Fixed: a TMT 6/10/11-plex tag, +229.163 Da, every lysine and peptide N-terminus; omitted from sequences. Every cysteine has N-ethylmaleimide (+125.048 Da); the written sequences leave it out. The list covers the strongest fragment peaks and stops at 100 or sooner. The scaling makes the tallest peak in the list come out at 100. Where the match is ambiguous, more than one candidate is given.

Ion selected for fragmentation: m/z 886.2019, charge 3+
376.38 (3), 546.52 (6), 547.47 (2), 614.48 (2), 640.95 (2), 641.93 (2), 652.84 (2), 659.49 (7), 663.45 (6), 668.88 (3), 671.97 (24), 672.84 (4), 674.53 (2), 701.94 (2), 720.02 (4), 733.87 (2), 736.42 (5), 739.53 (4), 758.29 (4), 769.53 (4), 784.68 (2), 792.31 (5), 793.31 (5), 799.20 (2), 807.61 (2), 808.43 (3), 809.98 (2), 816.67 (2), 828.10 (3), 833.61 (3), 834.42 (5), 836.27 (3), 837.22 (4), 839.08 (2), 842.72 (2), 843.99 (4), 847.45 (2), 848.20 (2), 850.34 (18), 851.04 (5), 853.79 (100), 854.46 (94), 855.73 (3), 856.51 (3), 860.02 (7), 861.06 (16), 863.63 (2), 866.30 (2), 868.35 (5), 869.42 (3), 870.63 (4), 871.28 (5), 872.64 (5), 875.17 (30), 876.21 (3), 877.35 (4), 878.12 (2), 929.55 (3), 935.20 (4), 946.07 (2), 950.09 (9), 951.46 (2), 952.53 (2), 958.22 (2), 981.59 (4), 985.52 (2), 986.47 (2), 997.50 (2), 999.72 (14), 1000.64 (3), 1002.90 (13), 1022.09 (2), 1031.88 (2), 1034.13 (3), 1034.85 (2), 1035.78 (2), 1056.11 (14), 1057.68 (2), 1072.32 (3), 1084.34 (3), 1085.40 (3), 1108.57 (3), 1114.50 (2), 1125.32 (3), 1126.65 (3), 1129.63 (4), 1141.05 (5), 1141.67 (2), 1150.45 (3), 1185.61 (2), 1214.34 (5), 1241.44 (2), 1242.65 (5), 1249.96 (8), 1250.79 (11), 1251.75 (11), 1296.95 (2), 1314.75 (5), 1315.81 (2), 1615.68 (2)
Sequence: LLREEKDELGEQVLGLK - 0.99
PTMs: only the fixed ones
Error: +2.2 ppm
Explained intensity: 15%
Bonds covered: 7 of 16
Protein: E3 ubiquitin-protein ligase BRE1B (Rnf40, Q3U319)
Taxon: Mus musculus
Neutral mass: 2655.584 Da
Marked peaks: y1 376.38; y3 546.52; y3 iso1 547.47; y4 659.49; b7++ 671.97; b8++ 736.42; b5 870.63; b12++ 950.09; b13++ 999.72; b14++ 1056.11; y9 1185.61; y10 1314.75; y10 iso1 1315.81

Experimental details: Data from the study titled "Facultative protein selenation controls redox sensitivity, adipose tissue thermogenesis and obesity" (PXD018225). This sample is of Mus musculus origin. Protease for the digest: trypsin. Fragmentation by CID; spectra measured on LTQ Orbitrap Velos. Fragment masses are of low resolution, good to about 0.5 m/z.